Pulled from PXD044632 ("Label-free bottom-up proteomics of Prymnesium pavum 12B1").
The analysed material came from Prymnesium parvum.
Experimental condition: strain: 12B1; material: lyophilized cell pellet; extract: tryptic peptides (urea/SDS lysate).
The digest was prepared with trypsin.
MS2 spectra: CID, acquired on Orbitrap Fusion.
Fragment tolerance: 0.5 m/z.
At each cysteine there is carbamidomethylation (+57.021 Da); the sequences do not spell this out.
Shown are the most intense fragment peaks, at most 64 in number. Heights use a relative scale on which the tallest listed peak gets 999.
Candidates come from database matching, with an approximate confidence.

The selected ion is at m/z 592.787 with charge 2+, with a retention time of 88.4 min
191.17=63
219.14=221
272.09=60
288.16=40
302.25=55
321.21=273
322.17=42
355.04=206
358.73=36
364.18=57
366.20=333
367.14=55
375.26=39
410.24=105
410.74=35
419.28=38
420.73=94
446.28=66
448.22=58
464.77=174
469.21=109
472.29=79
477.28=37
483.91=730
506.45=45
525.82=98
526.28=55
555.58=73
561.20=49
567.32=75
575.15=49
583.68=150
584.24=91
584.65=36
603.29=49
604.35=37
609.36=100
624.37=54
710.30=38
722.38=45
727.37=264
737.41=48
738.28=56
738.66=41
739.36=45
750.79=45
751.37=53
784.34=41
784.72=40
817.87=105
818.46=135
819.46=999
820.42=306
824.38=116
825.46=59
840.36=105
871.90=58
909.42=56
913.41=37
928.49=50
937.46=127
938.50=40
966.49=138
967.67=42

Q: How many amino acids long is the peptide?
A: 10 amino acid residues.

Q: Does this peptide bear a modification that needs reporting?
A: No, none.

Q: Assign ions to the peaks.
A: y7 (819.46), y8(2+) (483.91), b3 (366.20), y7 iso1 (820.42), b2 (219.14), parent-H2O(2+) (583.68), y8 (966.49), y7(2+) (410.24), a2 (191.17), y2 (272.09), b3 iso1 (367.14), y4 (506.45), y6 (722.38), y8 iso1 (967.67), y3 (419.28), b8 (913.41)

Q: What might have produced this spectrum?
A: FAFPSESFPR, firm

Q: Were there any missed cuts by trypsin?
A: It has none.

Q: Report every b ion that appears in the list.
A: b2, b3 and b8.

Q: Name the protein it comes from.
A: Dipeptidase (AB1Y20_004380, A0AB34IZ61), residues 359 to 368.

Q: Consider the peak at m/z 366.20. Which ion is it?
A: The signal at m/z 366.20 corresponds to b3, namely the first 3 residues (FAF), charge 1+.